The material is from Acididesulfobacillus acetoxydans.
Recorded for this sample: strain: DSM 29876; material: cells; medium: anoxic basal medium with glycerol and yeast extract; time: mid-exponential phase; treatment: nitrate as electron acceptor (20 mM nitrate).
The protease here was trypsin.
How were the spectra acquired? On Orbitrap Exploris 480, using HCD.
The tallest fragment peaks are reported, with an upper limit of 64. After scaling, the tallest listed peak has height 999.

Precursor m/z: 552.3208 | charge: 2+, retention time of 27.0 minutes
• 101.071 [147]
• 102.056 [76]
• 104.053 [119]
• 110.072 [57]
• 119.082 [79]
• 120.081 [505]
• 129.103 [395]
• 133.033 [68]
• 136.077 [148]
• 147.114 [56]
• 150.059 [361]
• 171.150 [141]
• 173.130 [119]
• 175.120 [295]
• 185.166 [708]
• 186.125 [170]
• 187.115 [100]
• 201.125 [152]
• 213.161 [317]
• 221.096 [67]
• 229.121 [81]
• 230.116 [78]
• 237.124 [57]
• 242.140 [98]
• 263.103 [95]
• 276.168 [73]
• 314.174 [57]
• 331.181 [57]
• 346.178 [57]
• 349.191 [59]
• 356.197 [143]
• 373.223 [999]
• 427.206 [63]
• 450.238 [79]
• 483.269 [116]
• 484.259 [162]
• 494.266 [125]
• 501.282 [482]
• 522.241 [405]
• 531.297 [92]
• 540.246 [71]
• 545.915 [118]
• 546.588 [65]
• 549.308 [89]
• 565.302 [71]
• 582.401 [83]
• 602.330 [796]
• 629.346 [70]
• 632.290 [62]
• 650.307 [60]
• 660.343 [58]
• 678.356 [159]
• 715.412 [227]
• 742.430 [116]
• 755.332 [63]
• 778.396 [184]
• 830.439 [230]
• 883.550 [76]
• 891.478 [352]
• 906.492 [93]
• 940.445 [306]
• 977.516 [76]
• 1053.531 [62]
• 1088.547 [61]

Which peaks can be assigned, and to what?
150.059 y1, 221.096 y2, 522.241 y5, 650.307 y6, 778.396 y7, 891.478 y8, 213.161 b2, 582.401 b5, 883.550 b8, 185.166 a2, 501.282 internal-KQPF, 101.071 immonium Q, 104.053 immonium M, 120.081 immonium F

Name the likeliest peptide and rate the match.
VILKQPFGAM (0.99)

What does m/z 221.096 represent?
The annotation at m/z 221.096 is y2, which stands for the last 2 residues (AM), charge 1+.

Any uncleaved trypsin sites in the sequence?
1, after K4.